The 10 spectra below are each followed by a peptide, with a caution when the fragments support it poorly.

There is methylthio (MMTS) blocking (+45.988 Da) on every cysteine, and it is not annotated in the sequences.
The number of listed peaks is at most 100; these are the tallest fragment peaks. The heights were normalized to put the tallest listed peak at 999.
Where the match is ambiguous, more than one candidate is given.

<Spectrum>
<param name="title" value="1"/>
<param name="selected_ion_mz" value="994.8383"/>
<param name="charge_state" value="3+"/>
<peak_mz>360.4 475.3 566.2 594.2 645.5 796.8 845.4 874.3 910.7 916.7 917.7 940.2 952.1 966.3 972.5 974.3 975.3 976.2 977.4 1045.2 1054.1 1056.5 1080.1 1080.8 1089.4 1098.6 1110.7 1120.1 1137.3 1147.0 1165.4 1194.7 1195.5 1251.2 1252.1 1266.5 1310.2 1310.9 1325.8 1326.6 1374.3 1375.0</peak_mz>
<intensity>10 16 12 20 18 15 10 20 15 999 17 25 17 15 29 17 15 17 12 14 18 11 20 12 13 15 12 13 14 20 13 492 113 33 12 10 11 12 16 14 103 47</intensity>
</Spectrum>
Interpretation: YAPCLPALQQELITKYEESLGIGPSSK as its M+1 isotope
Chance of being right: 0.99
Mods: only the fixed ones
Share of listed intensity explained: 72%
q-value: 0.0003
Protein: Elongation factor G, mitochondrial (BEMITA_LOCUS8967, A0A9P0AGG0)
Peak annotations:
1194.7,y22^2
1251.2,y23^2
1374.3,y25^2
916.7,y25^3
594.2,b5
1375.0,b25^2

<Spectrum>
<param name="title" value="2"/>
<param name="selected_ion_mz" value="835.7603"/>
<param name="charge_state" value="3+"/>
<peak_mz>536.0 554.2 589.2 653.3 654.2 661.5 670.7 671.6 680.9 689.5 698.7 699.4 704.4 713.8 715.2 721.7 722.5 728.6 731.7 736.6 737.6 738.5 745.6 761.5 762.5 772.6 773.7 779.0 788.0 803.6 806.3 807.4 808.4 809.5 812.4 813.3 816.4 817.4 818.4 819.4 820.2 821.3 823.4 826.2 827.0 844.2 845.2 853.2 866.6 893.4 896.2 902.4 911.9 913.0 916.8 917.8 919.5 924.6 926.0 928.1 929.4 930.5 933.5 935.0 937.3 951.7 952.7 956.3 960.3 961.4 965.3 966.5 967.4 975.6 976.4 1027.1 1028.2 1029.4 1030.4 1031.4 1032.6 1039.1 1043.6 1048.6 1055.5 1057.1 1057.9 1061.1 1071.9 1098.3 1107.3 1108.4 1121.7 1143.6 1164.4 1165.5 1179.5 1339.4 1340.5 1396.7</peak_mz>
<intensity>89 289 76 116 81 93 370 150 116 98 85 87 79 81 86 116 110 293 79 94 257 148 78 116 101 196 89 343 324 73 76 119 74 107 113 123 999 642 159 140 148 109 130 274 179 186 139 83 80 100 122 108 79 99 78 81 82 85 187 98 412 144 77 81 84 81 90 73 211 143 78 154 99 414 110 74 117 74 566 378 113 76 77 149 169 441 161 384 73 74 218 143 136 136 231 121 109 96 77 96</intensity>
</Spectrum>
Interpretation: DKIMTEEIFGPVLTIYVYEDK as its M+2 isotope
Chance of being right: 0.99
Mods: none
Share of listed intensity explained: 48%
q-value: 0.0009
Protein: Multifunctional fusion protein (BEMITA_LOCUS764, A0A7S5HGP2)
Peak annotations:
554.2,y4
653.3,y5
816.4,y6
929.4,y7
1030.4,y8
1143.6,y9
670.7,y11^2
1396.7,y12
698.7,y12^2
772.6,y13^2
893.4,y15^2
589.2,b5
960.3,b8
1164.4,b10
680.9,b12^2
737.6,b13^2
788.0,b14^2
926.0,b16^2
975.6,b17^2
1057.1,b18^2
779.0,b14-H2O^2
916.8,b16-H2O^2
1121.7,b19^2 or y19-H2O^2
817.4,y6 M+1
930.5,y7 M+1
961.4,b8 M+1
1031.4,y8 M+1
1165.5,b10 M+1

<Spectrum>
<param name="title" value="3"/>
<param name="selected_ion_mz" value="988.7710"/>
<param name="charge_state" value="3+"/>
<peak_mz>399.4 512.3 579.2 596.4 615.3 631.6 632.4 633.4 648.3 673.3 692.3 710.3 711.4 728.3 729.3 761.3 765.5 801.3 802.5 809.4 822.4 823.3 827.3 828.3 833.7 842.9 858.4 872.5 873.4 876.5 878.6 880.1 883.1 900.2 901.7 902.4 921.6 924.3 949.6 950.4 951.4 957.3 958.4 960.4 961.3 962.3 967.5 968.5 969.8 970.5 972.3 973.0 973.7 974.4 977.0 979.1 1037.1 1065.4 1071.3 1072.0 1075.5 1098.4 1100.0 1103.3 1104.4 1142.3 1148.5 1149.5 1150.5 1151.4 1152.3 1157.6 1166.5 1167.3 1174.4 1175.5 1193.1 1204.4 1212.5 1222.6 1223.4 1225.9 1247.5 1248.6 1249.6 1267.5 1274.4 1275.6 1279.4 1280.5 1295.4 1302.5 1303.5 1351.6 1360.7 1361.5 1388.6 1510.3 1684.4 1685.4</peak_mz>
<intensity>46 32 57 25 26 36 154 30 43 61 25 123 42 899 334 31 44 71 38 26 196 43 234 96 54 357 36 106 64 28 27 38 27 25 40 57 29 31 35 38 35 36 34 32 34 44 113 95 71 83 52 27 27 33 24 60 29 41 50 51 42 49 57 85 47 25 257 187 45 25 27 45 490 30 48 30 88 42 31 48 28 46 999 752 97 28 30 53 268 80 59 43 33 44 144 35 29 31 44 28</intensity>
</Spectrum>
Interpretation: KYNLLPEEYEPYEDDGWGWGDYPK as its M+1 isotope
Chance of being right: 0.98
Mods: none
Share of listed intensity explained: 19%
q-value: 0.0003
Protein: NADH dehydrogenase [ubiquinone] 1 beta subcomplex subunit 8, mitochondrial (BEMITA_LOCUS602, A0A9P0EVJ9)
Peak annotations:
579.2,y5
822.4,y7
1065.4,y9
1295.4,y11
842.9,y14^2
1166.5,y19^2
632.4,b5
858.4,b7
1100.0,b18^2
1193.1,b19^2
1360.7,b22^2
615.3,b5-NH3
633.4,b5 M+1
823.3,y7 M+1

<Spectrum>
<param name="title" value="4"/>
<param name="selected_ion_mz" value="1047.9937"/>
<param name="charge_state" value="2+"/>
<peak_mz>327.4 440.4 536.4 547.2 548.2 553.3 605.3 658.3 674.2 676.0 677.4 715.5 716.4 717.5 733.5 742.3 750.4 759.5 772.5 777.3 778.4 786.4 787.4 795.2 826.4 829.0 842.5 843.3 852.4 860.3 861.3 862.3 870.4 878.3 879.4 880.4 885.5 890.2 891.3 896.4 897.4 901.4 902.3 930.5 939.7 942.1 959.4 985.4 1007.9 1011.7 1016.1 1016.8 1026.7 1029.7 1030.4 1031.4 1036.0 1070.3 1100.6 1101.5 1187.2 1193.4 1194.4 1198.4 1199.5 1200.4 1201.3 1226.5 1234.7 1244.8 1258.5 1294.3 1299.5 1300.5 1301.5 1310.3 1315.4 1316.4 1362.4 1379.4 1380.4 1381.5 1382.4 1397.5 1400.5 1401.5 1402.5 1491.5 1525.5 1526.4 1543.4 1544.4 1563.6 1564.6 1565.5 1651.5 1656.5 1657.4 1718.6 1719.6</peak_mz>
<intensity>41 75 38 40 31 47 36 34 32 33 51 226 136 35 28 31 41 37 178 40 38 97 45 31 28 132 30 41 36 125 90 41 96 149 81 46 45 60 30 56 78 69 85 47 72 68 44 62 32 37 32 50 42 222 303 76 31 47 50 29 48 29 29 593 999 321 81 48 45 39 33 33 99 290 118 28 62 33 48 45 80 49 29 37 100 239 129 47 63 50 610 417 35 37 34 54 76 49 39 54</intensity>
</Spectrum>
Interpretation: SEVQSYTTPAEDAPAGLMAR as its M+1 isotope
Chance of being right: 0.99
Mods: none
Share of listed intensity explained: 24%
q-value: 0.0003
Protein: Rho GDP-dissociation inhibitor 3 (BEMITA_LOCUS4574, A0A9P0EZA9)
Peak annotations:
547.2,y5
715.5,y7
786.4,y8
901.4,y9
1030.4,y10
1198.4,y12
1299.5,y13
1400.5,y14
1563.6,y15
795.2,b7
896.4,b8
1193.4,b11
1379.4,b13
777.3,b7-H2O
878.3,b8-H2O
1362.4,b13-NH3
716.4,y7 M+1
787.4,y8 M+1
1031.4,y10 M+1
1564.6,y15 M+1

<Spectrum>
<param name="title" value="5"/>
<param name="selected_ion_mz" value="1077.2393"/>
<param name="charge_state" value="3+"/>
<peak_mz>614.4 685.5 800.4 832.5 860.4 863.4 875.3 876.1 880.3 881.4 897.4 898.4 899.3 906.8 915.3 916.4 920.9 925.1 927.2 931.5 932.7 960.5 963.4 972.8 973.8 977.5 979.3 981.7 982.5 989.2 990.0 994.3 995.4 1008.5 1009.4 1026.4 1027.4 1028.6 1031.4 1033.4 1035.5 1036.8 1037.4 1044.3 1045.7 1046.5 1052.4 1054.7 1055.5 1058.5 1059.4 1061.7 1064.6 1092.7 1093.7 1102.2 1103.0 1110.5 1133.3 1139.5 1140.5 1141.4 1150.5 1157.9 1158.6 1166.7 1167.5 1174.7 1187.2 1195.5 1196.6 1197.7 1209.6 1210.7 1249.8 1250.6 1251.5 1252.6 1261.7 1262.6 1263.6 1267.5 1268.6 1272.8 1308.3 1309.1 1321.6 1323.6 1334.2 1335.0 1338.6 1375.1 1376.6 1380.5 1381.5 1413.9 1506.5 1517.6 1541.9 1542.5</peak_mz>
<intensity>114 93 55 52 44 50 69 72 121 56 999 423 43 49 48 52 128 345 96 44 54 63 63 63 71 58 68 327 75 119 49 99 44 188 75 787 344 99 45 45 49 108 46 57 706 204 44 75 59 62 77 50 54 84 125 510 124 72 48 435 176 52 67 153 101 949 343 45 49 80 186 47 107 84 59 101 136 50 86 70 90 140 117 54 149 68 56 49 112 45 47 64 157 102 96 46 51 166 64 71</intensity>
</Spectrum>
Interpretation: LLRPGSTYFNLNPFEVLQIEPDAPIDAAK as its M+1 isotope
Chance of being right: 0.99
Mods: none
Share of listed intensity explained: 57%
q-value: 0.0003
Protein: J domain-containing protein (BEMITA_LOCUS3306, A0A9P0A4S0)
Peak annotations:
614.4,y6
800.4,y8
897.4,y9
1026.4,y10
1139.5,y11
1267.5,y12
927.2,y17^2
1375.1,y25^2
1035.5,b9
1376.6,b12
875.3,b15^2
925.1,b16^2
981.7,b17^2
1045.7,b18^2
1102.2,b19^2
1166.7,b20^2
1308.3,b23^2
880.3,y9-NH3
1008.5,y10-H2O
1250.6,y12-NH3
1263.6,b22-H2O^2
881.4,y9-NH3 M+1
898.4,y9 M+1
1027.4,y10 M+1
1140.5,y11 M+1
1268.6,y12 M+1

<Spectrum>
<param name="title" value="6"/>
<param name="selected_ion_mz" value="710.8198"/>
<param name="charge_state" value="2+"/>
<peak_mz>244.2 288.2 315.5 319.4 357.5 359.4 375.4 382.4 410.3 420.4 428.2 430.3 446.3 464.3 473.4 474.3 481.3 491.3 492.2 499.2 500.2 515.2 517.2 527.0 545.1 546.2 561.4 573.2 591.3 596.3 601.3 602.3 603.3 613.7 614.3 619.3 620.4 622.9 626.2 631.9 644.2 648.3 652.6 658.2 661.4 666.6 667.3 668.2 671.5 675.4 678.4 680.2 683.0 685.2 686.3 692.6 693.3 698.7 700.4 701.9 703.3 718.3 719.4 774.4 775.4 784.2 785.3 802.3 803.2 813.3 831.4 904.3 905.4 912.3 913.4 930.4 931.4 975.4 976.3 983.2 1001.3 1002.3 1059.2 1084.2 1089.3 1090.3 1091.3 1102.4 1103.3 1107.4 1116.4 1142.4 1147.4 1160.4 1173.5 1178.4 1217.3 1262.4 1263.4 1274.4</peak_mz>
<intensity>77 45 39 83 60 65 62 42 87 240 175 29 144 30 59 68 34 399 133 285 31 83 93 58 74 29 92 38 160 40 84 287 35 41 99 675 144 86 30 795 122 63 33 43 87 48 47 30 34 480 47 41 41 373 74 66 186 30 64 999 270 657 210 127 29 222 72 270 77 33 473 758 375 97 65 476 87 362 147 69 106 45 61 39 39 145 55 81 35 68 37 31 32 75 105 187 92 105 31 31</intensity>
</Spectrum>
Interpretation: ASN[Deamidated]GDAWVQATDGK
Chance of being right: 0.98
Mods: deamidation on N3
Share of listed intensity explained: 70%
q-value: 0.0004
Peak annotations:
491.3,y5
619.3,y6
718.3,y7
904.3,y8
975.4,y9
1090.3,y10
1147.4,y11
1262.4,y12
631.9,y12^2
675.4,y13^2
446.3,b5
517.2,b6
703.3,b7
802.3,b8
930.4,b9
1001.3,b10
1102.4,b11
1217.3,b12
1274.4,b13
474.3,y5-NH3
601.3,y6-H2O
602.3,y6-NH3
700.4,y7-H2O
622.9,y12-H2O^2
428.2,b5-H2O
499.2,b6-H2O
685.2,b7-H2O
784.2,b8-H2O
912.3,b9-H2O
701.9,p-H2O^2
492.2,y5 M+1
603.3,y6-NH3 M+1
620.4,y6 M+1
719.4,y7 M+1
803.2,b8 M+1
905.4,y8 M+1
931.4,b9 M+1
976.3,y9 M+1
1002.3,b10 M+1
1091.3,y10 M+1
1103.3,b11 M+1
1263.4,y12 M+1

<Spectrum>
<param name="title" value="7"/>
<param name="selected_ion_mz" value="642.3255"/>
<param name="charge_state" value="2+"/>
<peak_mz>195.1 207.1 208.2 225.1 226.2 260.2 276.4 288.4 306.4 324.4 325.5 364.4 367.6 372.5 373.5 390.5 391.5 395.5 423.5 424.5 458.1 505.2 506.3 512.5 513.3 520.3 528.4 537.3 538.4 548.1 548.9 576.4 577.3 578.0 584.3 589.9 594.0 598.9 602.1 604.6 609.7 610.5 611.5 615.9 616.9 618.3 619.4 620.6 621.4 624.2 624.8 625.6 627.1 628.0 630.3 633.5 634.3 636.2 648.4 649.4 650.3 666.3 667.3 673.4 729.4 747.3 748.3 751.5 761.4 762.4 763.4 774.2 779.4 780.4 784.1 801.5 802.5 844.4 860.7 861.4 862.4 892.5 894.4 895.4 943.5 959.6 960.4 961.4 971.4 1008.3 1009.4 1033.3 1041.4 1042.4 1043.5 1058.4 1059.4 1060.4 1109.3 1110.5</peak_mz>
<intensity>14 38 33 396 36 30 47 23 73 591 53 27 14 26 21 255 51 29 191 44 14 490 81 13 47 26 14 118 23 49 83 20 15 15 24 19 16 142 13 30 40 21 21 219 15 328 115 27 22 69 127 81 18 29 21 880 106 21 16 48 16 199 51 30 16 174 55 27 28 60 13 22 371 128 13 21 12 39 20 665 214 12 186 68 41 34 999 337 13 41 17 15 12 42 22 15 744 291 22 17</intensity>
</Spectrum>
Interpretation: SHVVNELN[Deamidated]NTR
Chance of being right: 0.95
Mods: deamidation on N8
Share of listed intensity explained: 71%
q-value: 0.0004
Protein: Myosin heavy chain, muscle (BEMITA_LOCUS1370, A0A9P0A0Z4)
Peak annotations:
505.2,y4
618.3,y5
747.3,y6
861.4,y7
960.4,y8
1059.4,y9
598.9,y10^2
225.1,b2
537.3,b5
666.3,b6
779.4,b7
390.5,b7^2
894.4,b8
844.4,y7-NH3
943.5,y8-NH3
207.1,b2-H2O
520.3,b5-NH3
761.4,b7-H2O
762.4,b7-NH3
633.5,p-H2O^2
506.3,y4 M+1
538.4,b5 M+1
619.4,y5 M+1
667.3,b6 M+1
748.3,y6 M+1
763.4,b7-NH3 M+1
780.4,b7 M+1
862.4,y7 M+1
895.4,b8 M+1
961.4,y8 M+1
1060.4,y9 M+1

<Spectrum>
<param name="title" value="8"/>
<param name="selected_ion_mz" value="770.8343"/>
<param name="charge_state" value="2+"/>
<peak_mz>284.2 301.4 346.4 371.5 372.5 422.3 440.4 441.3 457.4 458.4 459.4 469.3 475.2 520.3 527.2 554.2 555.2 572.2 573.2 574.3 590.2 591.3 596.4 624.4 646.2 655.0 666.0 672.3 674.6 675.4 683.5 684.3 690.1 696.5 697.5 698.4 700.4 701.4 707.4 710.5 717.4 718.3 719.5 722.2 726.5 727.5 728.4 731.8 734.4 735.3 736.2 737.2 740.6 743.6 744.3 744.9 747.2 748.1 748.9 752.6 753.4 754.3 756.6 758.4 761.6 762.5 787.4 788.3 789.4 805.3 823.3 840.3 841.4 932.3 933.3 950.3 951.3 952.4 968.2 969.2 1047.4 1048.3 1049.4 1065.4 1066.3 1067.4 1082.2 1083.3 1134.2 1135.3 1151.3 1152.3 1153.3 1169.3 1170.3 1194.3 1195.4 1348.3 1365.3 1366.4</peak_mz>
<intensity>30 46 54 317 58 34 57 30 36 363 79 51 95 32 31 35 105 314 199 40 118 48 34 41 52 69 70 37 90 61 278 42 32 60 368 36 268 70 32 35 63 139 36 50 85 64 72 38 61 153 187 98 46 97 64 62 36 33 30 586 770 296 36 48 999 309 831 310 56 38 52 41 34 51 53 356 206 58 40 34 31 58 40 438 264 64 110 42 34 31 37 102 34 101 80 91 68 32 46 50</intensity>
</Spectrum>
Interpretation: SSGN[Deamidated]EDYSQNSPVR
Chance of being right: 0.50
Alternatives: SSGNEDYSQNSPVR as its M+1 isotope 0.35; another sequence or form 0.15
Deamidation and a 13C precursor both add about 1 Da.
Protein: PDZ domain-containing protein (BEMITA_LOCUS6647, A0A9P0A9I9)
Peak annotations for the first candidate:
371.5,y3
458.4,y4
572.2,y5
700.4,y6
787.4,y7
950.3,y8
1065.4,y9
1194.3,y10
555.2,y5-NH3
718.3,y13-H2O^2
736.2,b7-H2O
823.3,b8-H2O
1152.3,b11-H2O
761.6,p-H2O^2
372.5,y3 M+1
459.4,y4 M+1
701.4,y6 M+1
737.2,b7-H2O M+1
788.3,y7 M+1
1195.4,y10 M+1

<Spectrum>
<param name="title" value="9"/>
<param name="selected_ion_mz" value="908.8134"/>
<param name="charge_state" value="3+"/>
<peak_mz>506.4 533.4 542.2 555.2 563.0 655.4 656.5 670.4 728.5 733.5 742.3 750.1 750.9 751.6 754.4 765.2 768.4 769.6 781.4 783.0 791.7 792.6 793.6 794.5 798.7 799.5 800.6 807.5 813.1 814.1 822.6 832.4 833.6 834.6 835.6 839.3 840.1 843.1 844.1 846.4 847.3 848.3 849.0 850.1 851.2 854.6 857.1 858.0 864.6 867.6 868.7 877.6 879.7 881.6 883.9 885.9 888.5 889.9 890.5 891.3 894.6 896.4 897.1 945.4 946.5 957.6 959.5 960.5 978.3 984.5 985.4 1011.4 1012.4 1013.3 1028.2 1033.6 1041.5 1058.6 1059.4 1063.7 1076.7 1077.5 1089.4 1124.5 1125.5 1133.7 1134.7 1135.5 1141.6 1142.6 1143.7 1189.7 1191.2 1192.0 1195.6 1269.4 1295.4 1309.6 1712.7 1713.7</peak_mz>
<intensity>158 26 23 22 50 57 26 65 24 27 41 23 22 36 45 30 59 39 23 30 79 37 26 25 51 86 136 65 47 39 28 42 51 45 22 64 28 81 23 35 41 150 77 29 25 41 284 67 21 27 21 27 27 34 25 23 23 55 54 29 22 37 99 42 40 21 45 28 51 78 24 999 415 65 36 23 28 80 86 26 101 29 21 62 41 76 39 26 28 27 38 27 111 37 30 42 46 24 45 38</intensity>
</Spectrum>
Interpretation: VSGVDNPYIIKDLNALPDEPVQQAK as its M+1 isotope
Chance of being right: 0.99
Mods: none
Share of listed intensity explained: 48%
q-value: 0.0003
Protein: Complex I-MWFE (BEMITA_LOCUS6578, A0A9P0A6L9)
Peak annotations:
670.4,y6
799.5,y7
1011.4,y9
506.4,y9^2
1195.6,y11
1309.6,y12
655.4,y12^2
1076.7,y19^2
1133.7,y20^2
1191.2,y21^2
832.4,b8
945.4,b9
1058.6,b10
800.6,b15^2
857.1,b16^2
781.4,y7-H2O
848.3,b16-H2O^2 or b16-NH3^2
1012.4,y9 M+1

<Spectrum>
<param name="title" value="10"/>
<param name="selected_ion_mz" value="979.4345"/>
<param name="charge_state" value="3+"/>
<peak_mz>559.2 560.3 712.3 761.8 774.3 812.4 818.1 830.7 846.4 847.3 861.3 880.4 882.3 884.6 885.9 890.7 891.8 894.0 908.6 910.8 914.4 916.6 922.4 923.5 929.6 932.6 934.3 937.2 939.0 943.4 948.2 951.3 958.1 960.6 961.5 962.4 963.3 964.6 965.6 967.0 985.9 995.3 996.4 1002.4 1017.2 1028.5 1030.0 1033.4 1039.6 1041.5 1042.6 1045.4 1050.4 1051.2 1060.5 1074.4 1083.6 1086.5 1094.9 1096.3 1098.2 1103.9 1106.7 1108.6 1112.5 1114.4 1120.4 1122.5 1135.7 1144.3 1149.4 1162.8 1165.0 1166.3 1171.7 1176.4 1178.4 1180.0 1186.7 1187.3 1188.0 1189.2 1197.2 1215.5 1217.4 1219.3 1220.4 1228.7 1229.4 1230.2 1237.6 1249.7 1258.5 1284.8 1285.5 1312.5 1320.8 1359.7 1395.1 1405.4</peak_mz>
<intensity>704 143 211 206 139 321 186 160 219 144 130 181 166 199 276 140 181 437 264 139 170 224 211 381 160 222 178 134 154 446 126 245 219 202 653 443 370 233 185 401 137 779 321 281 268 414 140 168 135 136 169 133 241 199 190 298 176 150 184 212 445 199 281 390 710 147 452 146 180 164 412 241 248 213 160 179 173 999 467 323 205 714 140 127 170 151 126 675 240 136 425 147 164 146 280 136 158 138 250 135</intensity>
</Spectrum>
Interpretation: YNAITCPAGLVYNENTGICTWPDEAK as its M+1 isotope
Chance of being right: 0.90
Mods: only the fixed ones
Share of listed intensity explained: 42%
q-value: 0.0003
Protein: Chitin-binding type-2 domain-containing protein (BEMITA_LOCUS8952, A0A9P0F6N8)
Peak annotations:
559.2,y5
846.4,y7
995.3,y8
1108.6,y9
812.4,y14^2
894.0,y15^2
943.4,y16^2
1028.5,y18^2
1112.5,y20^2
1186.7,y21^2
712.3,b6
880.4,b8
937.2,b9
1050.4,b10
1149.4,b11
1312.5,b12
885.9,b16^2
914.4,b17^2
1045.4,b19^2
1189.2,b21^2
1359.7,b24^2
1395.1,b25^2
1180.0,b21-H2O^2
1228.7,b22-H2O^2 or y22-H2O^2
1237.6,y22^2 or b22^2
560.3,y5 M+1
847.3,y7 M+1
996.4,y8 M+1
1051.2,b10 M+1

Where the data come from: Sample species: Bemisia tabaci. Whole-body proteomes of nine laboratory-reared whitefly populations from two cryptic species (MEAM1 and MED) differing in their ability to transmit Tomato yellow leaf curl virus were compared. The aim was to find insect and bacterial symbiont proteins associated with efficient virus transmission, with three biological and three technical replicates per population. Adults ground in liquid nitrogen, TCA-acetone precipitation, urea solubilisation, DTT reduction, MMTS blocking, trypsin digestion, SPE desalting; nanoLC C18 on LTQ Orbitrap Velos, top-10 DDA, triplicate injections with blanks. The sample: material: whole adult insects; medium: cotton seedlings. Digestion protease: trypsin. Instrument = LTQ Orbitrap Velos. Low-resolution MS/MS; allow 0.5 m/z on fragment masses.